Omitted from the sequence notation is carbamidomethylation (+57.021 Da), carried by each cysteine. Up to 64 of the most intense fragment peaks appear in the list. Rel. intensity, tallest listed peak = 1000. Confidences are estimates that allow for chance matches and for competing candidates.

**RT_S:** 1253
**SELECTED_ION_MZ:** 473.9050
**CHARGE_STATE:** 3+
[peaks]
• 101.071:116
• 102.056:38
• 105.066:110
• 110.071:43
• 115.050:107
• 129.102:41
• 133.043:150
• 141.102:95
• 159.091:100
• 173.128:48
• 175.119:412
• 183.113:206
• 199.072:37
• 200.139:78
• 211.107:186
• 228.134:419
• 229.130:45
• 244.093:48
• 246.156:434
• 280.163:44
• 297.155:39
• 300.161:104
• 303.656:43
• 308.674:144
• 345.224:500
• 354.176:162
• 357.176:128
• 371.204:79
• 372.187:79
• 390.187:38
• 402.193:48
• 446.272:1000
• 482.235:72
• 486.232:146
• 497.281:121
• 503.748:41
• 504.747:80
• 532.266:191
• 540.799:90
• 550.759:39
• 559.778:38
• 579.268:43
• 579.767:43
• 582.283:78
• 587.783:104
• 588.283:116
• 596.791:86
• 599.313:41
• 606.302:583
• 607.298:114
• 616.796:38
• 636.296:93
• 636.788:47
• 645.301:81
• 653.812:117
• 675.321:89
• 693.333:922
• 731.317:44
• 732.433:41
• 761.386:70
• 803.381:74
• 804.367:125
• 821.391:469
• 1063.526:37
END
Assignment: LNEK(gg)QSCTVAR
Confidence: 99%
Mods: a diglycine remnant of ubiquitin on K4 | Chemical formula: C56H98N20O21S | Share of listed intensity explained: 79% | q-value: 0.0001 | Protein: 55 kDa erythrocyte membrane protein (Mpp1, P70290) | Order not fixed by the main ion series: none
Peak assignments:
Imm-Q: 101.071
Imm-E: 102.056
Imm-C(cam): 133.043
y1: 175.119
a2: 200.139
b2-NH3: 211.107
b2: 228.134
y2-NH3: 229.130
int(NE): 244.093
y2: 246.156
b4 2+: 300.161
y5 2+: 303.656
y3: 345.224
int(EK(gg)-H2O): 354.176
b3: 357.176
int(K(gg)Q): 371.204
int(EK(gg)): 372.187
y7-H2O 2+: 402.193
y4: 446.272
int(NEK(gg)): 486.232
y8 2+: 532.266
b9-NH3 2+: 579.268
b9-NH3 2+ 13C: 579.767
b4-NH3: 582.283
b9 2+: 587.783
b9 2+ 13C: 588.283
y9 2+: 596.791
b4: 599.313
y5: 606.302
y10-NH3 2+: 645.301
y10 2+: 653.812
y6-H2O: 675.321
y6: 693.333
y7-H2O: 803.381
y7-NH3: 804.367
y7: 821.391
y8: 1063.526

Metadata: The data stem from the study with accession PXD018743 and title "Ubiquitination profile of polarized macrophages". The sample originates from Mus musculus. Experimental condition: material: macrophages; treatment: interleukin-4; extract: K-ε-GG ubiquitin remnant peptide enrichment. enzyme=trypsin. Spectra were acquired by HCD fragmentation; the instrument was Q Exactive.